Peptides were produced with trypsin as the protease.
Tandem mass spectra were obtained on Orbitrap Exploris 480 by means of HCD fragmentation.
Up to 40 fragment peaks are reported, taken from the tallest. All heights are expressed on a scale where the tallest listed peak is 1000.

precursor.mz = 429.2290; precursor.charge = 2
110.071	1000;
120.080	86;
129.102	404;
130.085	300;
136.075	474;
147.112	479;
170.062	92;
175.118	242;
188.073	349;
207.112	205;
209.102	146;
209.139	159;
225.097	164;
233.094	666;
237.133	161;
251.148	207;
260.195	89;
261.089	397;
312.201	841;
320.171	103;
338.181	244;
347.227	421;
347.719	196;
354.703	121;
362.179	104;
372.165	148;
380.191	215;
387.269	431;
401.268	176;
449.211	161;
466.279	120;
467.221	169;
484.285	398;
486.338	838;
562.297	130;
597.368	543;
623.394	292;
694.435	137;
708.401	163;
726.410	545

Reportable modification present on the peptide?
No, none to report.

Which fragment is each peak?
147.112  y1 +K
260.195  y2 +L
347.227  y3 +S
484.285  y4 +H
597.368  y5 +L
726.410  y6 +E
261.089  b2 +ME
129.102  y1-H2O
130.085  y1-NH3
466.279  y4-H2O
708.401  y6-H2O
354.703  y6-H2O++
233.094  a2
225.097  internal HS
251.148  internal LH
320.171  internal LHS-H2O
338.181  internal LHS
362.179  internal ELH-H2O
380.191  internal ELH
467.221  internal ELHS
110.071  immonium H

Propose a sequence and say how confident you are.
MELHSLK
Posterior probability: 99%
Other possibilities: none

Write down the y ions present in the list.
y1, y2, y3, y4, y5 and y6.

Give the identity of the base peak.
The signal at m/z 110.071 corresponds to immonium H, namely the immonium ion of histidine.

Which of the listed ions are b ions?
b2.

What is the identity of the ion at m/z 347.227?
m/z 347.227 corresponds to y3, i.e. the last 3 residues (SLK), charge 1+.